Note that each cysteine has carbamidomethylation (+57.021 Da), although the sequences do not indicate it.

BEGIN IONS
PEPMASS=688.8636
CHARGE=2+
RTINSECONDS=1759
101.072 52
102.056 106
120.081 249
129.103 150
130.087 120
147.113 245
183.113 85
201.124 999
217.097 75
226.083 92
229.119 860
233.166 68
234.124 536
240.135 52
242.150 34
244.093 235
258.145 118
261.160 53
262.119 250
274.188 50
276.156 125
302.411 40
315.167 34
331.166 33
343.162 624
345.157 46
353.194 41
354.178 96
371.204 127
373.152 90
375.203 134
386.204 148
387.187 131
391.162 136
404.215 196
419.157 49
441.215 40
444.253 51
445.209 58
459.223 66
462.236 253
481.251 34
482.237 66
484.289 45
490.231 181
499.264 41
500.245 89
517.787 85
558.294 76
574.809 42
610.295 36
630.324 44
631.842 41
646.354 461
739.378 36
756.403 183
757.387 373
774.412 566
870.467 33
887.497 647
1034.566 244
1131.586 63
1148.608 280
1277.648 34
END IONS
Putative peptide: VENFIQK[GG]QEK
P(correct): 0.99
Could also be: n/a
Elemental formula: C60H97N17O20 | Calculated mass: 1375.7096 Da | Intensity explained: 91% | Backbone bonds with an ion: 9 of 9 | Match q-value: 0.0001 | Protein: Phosphatidylinositol transfer protein beta isoform (PITPNB, P48739) | Residues: 209-218 | Species: Homo sapiens | Observed mass: 1375.713 Da
Assigned peaks:
147.113  y1
276.156  y2
404.215  y3
646.354  y4
774.412  y5
887.497  y6
444.253  y6++
1034.566  y7
517.787  y7++
1148.608  y8
574.809  y8++
1277.648  y9
229.119  b2
343.162  b3
490.231  b4
129.103  y1-H2O
130.087  y1-NH3
258.145  y2-H2O
386.204  y3-H2O
387.187  y3-NH3
756.403  y5-H2O
757.387  y5-NH3
870.467  y6-NH3
1131.586  y8-NH3
630.324  y9-H2O++
201.124  a2
315.167  a3
462.236  a4
226.083  internal-EN-H2O
233.166  internal-FI-CO
234.124  internal-NF-CO
242.150  internal-IQ
244.093  internal-EN
261.160  internal-FI
262.119  internal-NF
371.204  internal-QK[GG]
373.152  internal-ENF-H2O
375.203  internal-NFI
391.162  internal-ENF
482.237  internal-K[GG]QE-H2O
484.289  internal-IQK[GG]
499.264  internal-QK[GG]Q
500.245  internal-K[GG]QE
101.072  immonium Q
102.056  immonium E
120.081  immonium F

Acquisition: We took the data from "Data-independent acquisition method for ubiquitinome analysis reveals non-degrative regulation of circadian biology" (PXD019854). Organism: Homo sapiens. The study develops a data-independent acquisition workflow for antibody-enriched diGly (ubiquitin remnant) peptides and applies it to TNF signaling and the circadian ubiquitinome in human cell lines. Sample conditions: strain: U2OS; material: cells; treatment: MG132 (proteasome inhibitor); dose: 10 µM; time: 4 h; medium: DMEM with 10% fetal bovine serum; extract: diGly (K-ε-GG) antibody enrichment; fraction: pool P2. Digested with trypsin. The fragmentation method was HCD, and the measurements were made on Q Exactive.